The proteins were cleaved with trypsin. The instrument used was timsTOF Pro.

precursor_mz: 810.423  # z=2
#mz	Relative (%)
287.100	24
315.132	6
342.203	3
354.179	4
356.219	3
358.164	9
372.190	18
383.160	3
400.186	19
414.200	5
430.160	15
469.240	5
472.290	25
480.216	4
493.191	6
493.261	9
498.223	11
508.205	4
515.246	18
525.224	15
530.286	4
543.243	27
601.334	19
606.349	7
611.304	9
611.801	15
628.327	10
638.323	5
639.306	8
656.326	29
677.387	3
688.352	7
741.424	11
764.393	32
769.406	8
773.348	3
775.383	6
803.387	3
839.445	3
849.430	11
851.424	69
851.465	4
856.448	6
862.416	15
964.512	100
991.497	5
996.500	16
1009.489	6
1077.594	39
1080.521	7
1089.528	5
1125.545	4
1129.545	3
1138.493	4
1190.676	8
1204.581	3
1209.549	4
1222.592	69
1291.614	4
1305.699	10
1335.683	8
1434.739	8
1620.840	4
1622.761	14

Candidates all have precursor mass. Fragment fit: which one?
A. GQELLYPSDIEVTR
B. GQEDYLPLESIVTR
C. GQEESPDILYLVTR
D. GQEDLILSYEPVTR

Option: D; peptide: GQEDLILSYEPVTR. Totals of matched b and y ions: 3 for A, 5 for B, 3 for C and 15 for D.

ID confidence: 99%
Matched peaks: 315.132 = b3; 342.203 = int. DLI; 358.164 = int. EDL; 430.160 = b4; 472.290 = y4; 515.246 = a5; 525.224 = b5-H2O; 530.286 = y9-H2O(2+); 543.243 = b5; 601.334 = y5; 628.327 = a6; 638.323 = b6-H2O; 639.306 = b6-NH3; 656.326 = b6; 764.393 = y6; 769.406 = b7; 851.424 = y7; 856.448 = b8; 964.512 = y8; 1077.594 = y9; 1190.676 = y10; 1305.699 = y11; 1434.739 = y12